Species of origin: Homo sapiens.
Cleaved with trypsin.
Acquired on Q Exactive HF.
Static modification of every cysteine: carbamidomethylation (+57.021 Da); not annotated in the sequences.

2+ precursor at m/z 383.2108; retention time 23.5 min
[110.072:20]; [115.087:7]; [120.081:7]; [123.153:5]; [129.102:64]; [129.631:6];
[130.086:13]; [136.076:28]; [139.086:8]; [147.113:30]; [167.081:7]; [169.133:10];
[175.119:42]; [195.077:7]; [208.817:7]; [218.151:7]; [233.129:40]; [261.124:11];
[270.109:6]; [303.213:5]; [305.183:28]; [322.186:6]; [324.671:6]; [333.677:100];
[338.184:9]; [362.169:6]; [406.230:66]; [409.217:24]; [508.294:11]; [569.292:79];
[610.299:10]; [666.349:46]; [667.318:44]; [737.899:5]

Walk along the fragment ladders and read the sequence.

The precursor ion at m/z 383.2108 carries charge 2+, so its neutral mass is 764.407 Da.

y ions in order from the C-terminus, measured from water plus a proton (19.018):
y1 147.113: +128.095 = K
y2 218.151: +71.038 = A
y3 305.183: +87.032 = S
y4 406.230: +101.047 = T
y5 569.292: +163.062 = Y
y6 666.349: +97.057 = P
Spacing between the final y ion and MH+: 99.07 = V

Sequence matched: VPYTSAK (theoretical mass 764.407 Da).

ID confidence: confident
Fragment assignments: [(129.102, "y1-H2O"), (130.086, "y1-NH3"), (136.076, "Imm-Y"), (147.113, "y1"), (169.133, "a2"), (218.151, "y2"), (233.129, "int(PY-CO)"), (261.124, "int(PY)"), (305.183, "y3"), (324.671, "y6-H2O++"), (333.677, "y6++"), (362.169, "int(PYT)"), (406.230, "y4"), (569.292, "y5"), (666.349, "y6")]